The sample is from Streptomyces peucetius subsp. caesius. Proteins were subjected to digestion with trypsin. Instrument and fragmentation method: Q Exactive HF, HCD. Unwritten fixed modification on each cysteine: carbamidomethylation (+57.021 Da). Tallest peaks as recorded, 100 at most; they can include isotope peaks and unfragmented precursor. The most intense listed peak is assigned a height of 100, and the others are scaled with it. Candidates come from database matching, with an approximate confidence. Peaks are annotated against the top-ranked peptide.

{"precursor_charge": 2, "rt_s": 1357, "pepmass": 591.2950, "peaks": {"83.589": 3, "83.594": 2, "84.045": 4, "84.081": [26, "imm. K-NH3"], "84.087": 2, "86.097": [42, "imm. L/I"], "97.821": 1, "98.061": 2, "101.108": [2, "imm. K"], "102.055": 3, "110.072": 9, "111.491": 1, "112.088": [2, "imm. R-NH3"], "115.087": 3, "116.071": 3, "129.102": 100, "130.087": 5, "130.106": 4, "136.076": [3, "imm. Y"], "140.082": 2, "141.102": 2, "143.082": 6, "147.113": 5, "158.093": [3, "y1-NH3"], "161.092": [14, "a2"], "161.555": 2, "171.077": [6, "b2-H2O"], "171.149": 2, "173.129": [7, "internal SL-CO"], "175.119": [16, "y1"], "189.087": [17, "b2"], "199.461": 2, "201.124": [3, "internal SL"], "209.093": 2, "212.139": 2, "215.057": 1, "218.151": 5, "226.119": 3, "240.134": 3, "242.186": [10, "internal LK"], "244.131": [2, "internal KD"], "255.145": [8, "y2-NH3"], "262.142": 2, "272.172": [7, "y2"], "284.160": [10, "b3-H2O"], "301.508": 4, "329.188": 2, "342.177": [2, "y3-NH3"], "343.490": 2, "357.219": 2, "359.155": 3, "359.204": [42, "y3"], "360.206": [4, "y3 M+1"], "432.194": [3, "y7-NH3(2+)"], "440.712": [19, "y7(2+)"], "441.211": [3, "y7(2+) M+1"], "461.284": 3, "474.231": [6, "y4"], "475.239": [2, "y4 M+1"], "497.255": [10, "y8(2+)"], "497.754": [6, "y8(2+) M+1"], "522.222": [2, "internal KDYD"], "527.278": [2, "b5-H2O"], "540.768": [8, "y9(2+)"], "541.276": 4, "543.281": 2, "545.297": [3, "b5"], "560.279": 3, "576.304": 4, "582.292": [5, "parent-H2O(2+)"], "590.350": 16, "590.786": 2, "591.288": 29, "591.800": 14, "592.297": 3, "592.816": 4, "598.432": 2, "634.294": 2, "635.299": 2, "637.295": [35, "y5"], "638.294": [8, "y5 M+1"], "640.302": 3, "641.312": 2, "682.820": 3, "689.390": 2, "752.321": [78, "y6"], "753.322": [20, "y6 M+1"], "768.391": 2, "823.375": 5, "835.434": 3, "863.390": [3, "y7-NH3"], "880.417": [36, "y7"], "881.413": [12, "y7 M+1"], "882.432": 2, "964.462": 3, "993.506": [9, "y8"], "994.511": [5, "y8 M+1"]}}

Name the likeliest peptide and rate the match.
TSLKDYDSPR 99%

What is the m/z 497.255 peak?
m/z 497.255 is labelled y8(2+), which refers to the last 8 residues (LKDYDSPR), charge 2+.